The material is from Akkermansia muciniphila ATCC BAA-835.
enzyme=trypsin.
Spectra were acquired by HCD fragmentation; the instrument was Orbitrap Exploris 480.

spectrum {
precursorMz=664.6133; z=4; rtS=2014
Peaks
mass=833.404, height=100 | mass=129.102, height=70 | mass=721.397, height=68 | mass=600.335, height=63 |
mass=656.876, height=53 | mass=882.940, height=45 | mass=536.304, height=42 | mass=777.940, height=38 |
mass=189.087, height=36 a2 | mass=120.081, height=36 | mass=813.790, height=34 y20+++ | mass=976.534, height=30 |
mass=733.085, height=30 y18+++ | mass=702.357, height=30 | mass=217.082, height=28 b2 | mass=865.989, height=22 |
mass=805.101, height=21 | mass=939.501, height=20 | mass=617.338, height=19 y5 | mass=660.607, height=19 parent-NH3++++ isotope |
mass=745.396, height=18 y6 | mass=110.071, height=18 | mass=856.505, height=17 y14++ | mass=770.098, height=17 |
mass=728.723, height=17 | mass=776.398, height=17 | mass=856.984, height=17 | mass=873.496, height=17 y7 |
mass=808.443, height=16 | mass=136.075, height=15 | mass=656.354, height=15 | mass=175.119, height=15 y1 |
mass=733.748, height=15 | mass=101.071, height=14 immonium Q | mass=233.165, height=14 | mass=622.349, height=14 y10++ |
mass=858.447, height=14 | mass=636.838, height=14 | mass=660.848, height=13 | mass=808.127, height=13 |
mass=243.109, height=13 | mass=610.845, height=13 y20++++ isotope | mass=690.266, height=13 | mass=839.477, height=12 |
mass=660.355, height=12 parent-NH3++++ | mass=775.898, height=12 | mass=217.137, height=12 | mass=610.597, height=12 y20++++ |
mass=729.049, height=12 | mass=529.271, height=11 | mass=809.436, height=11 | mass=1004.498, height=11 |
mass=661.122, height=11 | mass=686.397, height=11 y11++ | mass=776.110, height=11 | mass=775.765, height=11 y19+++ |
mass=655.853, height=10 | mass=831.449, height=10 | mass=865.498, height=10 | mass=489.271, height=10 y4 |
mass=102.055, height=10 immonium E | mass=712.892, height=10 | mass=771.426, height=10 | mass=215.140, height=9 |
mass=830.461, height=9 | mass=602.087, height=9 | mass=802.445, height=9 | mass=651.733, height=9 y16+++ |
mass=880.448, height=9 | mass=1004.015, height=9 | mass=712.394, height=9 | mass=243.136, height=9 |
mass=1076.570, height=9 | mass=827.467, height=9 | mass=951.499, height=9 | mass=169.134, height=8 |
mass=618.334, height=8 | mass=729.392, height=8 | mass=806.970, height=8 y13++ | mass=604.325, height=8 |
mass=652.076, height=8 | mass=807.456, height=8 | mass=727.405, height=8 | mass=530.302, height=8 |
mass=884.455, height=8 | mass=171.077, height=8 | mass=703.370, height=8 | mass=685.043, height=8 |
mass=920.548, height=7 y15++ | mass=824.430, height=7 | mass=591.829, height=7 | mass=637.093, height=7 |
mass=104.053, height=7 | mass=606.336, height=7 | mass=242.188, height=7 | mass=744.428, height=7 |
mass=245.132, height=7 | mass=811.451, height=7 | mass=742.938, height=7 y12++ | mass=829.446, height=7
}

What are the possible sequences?
SENQDELKVQIKAWLKQQNISR 0.99